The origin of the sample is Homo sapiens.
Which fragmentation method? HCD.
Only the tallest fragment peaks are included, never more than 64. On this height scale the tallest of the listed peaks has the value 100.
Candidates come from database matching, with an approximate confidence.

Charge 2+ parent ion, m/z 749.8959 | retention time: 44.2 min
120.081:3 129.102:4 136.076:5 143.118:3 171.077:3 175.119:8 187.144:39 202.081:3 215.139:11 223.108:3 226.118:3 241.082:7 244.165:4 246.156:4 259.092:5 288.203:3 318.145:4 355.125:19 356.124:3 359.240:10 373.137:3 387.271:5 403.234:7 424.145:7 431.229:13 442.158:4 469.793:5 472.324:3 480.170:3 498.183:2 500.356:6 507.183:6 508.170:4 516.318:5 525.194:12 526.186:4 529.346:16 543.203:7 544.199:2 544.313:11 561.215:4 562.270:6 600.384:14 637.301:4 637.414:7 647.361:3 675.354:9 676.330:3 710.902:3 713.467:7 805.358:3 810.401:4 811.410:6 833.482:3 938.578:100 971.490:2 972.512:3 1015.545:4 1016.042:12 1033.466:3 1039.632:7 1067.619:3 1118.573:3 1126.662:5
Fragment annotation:
mz,ion
175.119,y(1) +R
246.156,y(2) +A
359.240,y(3) +L
472.324,y(4) +I
529.346,y(5) +G
600.384,y(6) +A
713.467,y(7) +L
938.578,y(9) +PQ
469.793,y(9)++
1039.632,y(10) +T
1126.662,y(11) +S
259.092,b(2) +EE
373.137,b(3) +N
561.215,b(5) +ST
241.082,b(2)-H2O
355.125,b(3)-H2O
442.158,b(4)-H2O
543.203,b(5)-H2O
202.081,internal NS
226.118,internal PQ
Interpretation: EENSTPQLAGILAR - high
PTMs: none | Monoisotopic mass: 1497.7787 Da | Explained intensity: 48% | From protein: Polyamine deacetylase HDAC10 (HDAC10, Q969S8) | Precursor neutral mass: 1497.777 Da | Residues whose order the peaks leave open: P6-Q7